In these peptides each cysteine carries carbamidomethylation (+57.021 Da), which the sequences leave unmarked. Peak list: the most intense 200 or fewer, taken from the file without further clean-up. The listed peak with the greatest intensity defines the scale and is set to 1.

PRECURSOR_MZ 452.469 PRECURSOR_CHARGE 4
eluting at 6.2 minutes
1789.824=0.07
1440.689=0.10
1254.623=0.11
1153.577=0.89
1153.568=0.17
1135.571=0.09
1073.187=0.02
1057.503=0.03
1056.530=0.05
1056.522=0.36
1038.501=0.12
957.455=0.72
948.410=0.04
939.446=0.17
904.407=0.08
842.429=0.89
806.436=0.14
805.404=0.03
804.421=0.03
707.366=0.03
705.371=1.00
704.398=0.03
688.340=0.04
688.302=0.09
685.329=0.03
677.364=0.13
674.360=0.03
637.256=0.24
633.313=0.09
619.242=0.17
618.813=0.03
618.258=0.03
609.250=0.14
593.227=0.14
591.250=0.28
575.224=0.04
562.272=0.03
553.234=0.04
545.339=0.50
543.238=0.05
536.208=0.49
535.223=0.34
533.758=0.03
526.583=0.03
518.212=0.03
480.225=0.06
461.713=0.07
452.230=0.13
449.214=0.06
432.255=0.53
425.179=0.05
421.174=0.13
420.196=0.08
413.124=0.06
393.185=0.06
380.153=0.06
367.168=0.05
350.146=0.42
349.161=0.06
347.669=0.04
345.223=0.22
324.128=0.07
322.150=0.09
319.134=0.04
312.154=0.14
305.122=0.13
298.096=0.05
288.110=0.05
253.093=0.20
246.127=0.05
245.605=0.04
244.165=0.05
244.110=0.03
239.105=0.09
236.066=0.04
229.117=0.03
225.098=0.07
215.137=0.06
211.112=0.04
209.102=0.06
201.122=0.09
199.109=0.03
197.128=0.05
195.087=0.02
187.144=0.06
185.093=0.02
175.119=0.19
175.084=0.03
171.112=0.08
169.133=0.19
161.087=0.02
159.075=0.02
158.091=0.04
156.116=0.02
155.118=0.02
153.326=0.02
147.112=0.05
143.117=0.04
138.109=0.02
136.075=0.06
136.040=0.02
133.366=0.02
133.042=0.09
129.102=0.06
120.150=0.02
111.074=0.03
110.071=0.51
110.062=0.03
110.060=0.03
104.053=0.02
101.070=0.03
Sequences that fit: {"QTHADTPVDHCLSGIR": "very high"}
Monoisotopic mass: 1805.8479 Da
Explained intensity: 72%
Bond coverage: 13 of 15
Precursor neutral mass: 1805.847 Da
Order taken from the database: Q1-T2, G14-I15
Fragment ions: y1 175.119; y3 345.223; y4 432.255; y5 545.339; y6 705.371; y7 842.429; y8 957.455; y9 1056.522; y10 1153.577; y11 1254.623; y12++ 685.329; y13 1440.689; y14+++ 526.583; b3 367.168; b5 553.234; b12++ 688.302; y1-NH3 158.091; y6-NH3 688.340; y8-H2O 939.446; y10-H2O 1135.571; y11-H2O++ 618.813; b3-H2O 349.161; b3-NH3 350.146; b3-H2O++ 175.084; b4-H2O 420.196; b5-H2O 535.223; b5-NH3 536.208; b6-NH3 637.256; b6-NH3++ 319.134; b9-NH3 948.410; b10-NH3++ 543.238; a1 101.070; int. GI-CO 143.117; int. PV-CO 169.133; int. GI 171.112; int. PV 197.128; int. TP 199.109; int. LS 201.122; int. HA 209.102; int. DH-CO 225.098; int. DH 253.093; int. HC 298.096; int. PVD 312.154; int. HAD 324.128; int. DHC 413.124; int. THAD 425.179; int. PVDH 449.214; imm H 110.071; imm C(cam) 133.042; imm H isotope 111.074

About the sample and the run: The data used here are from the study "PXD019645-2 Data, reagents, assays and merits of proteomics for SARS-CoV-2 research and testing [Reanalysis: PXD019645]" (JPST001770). Cell line proteomes, deep-scale with peptide fractionation; LC-MS/MS on an Orbitrap Fusion Lumos; reanalysed with MaxQuant. Digested with trypsin. Instrument | Orbitrap Fusion Lumos.